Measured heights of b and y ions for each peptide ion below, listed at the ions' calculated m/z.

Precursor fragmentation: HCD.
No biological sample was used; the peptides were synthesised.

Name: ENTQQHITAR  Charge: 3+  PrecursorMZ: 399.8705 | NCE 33
175.119	529	y1
230.648	50	y4^2
244.093	30	b2
246.156	170	y2
299.177	410	y5^2
347.204	999	y3
460.288	769	y4
477.759	140	y8^2
597.347	440	y5
725.405	230	y6
853.464	50	y7

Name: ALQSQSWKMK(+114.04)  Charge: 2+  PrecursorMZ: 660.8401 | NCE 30
185.128	250	b2
261.156	350	y1
313.187	240	b3
392.196	250	y2
400.219	130	b4
520.291	270	y3
625.322	80	y9^2
706.370	270	y4
793.403	500	y5
921.461	150	y6
1008.493	999	y7
1060.524	110	b9
1136.552	130	y8

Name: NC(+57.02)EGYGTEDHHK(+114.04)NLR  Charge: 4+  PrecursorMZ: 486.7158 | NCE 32
175.119	100	y1
261.152	30	y5^3
275.081	150	b2
288.203	50	y2
345.181	30	y7^3
391.225	150	y5^2
402.246	120	y3
404.123	40	b3
421.878	80	y9^3
440.885	150	y10^3
459.754	380	y6^2
461.145	130	b4
495.239	80	y11^3
514.247	80	y12^3
517.268	200	y7^2
581.789	290	y8^2
632.313	290	y9^2
644.384	220	y4
660.824	999	y10^2
742.355	110	y11^2
770.866	150	y12^2
781.443	250	y5
835.388	30	y13^2
918.502	40	y6

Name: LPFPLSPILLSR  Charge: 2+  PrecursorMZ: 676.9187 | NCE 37
175.119	50	y1
211.144	450	b2
262.151	20	y2
349.732	30	y6^2
358.213	80	b3
375.235	30	y3
393.248	30	y7^2
455.265	30	b4
488.319	50	y4
498.316	90	y9^2
571.850	20	y10^2
601.403	30	y5
698.456	350	y6
785.488	410	y7
898.572	200	y8
978.602	30	b9
995.625	999	y9
1142.693	270	y10
1239.746	40	y11

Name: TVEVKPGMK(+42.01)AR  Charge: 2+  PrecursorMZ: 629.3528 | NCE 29
175.119	40	y1
201.123	230	b2
330.166	410	b3
351.192	30	y6^2
415.239	110	y7^2
429.234	110	b4
464.773	60	y8^2
529.295	120	y9^2
578.829	30	y10^2
604.324	20	y5
701.376	999	y6
829.471	220	y7
928.540	100	y8
1057.582	160	y9

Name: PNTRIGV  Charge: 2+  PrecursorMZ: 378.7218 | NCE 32
118.086	30	y1
175.108	30	y2
212.103	70	b2
235.130	20	b4^2
288.192	10	y3
444.293	30	y4
469.252	20	b4
545.341	290	y5
639.357	20	b6
659.383	999	y6

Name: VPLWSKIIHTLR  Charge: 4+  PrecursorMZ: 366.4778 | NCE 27
175.119	84	y1
197.128	12	b2
263.658	156	y4^2
288.203	72	y2
320.200	72	y5^2
376.742	60	y6^2
385.233	48	y9^3
389.251	277	y3
422.928	108	y10^3
440.790	205	y7^2
455.278	698	y11^3
484.306	445	y8^2
526.310	445	y4
577.346	999	y9^2
633.888	470	y10^2
639.394	457	y5
752.478	337	y6
880.573	96	y7
967.605	193	y8

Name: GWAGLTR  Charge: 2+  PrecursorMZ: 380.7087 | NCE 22
175.119	20	y1
244.108	440	b2
276.167	30	y2
315.145	40	b3
352.198	20	y6^2
389.251	30	y3
446.272	360	y4
517.309	999	y5